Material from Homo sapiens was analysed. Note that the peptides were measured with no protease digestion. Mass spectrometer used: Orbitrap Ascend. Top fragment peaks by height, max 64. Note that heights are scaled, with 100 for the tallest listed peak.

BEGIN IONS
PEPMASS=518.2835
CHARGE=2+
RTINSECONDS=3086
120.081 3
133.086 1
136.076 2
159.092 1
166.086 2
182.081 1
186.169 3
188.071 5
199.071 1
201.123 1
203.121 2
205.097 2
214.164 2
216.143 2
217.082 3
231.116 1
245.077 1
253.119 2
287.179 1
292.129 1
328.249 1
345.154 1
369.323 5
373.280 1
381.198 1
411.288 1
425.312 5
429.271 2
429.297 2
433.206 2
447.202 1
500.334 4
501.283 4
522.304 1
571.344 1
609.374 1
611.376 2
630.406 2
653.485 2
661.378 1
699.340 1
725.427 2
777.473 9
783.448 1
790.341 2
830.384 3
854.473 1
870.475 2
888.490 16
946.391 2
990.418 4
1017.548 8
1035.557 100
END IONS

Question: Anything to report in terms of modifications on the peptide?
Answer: No modification to report.

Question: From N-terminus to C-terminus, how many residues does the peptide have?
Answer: The peptide is 8 residues long.

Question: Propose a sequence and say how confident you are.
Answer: {"EEVRLRSF": "95%"}

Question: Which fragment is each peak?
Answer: Imm-F 120.081 | y1 166.086 | y2 253.119 | y4 522.304 | y5-NH3 661.378 | y6 777.473 | b6 783.448 | b7 870.475 | precursor 1035.557

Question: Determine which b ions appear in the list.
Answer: b6 and b7.

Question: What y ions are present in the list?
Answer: y1, y2, y4 and y6.

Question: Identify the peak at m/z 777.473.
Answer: m/z 777.473 is assigned as y6, that is, the last 6 residues (VRLRSF), charge 1+.